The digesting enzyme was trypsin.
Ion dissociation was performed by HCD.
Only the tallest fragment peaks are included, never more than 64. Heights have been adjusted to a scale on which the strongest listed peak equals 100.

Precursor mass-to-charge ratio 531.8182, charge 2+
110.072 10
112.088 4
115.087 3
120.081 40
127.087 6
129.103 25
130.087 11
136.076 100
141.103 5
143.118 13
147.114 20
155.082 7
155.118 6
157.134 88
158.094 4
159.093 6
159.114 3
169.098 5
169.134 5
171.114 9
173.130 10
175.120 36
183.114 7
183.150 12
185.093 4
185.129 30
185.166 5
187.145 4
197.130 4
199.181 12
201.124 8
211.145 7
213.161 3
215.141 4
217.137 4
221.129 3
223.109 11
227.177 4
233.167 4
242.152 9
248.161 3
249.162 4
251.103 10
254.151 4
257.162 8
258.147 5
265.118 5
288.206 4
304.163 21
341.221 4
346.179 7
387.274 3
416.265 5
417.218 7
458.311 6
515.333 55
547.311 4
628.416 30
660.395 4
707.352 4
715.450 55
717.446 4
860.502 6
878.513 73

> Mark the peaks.
175.120 is y1, 387.274 is y3, 458.311 is y4, 515.333 is y5, 628.416 is y6, 715.450 is y7, 878.513 is y8, 185.129 is b2, 158.094 is y1-NH3, 257.162 is y2-NH3, 860.502 is y8-H2O, 417.218 is b4-H2O, 157.134 is a2, 143.118 is int(LG-CO), 171.114 is int(LG), 173.130 is int(SL-CO), 183.114 is int(SL-H2O), 185.166 is int(IV-CO), 201.124 is int(SL), 213.161 is int(IV), 223.109 is int(YS-CO), 242.152 is int(LGA), 251.103 is int(YS), 258.147 is int(SLG), 341.221 is int(GAIV), 112.088 is R-NH3 immonium, 136.076 is Y immonium

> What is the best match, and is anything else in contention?
AIYSLGAIVR [very strong, 99%]

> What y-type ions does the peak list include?
y1, y3, y4, y5, y6, y7 and y8.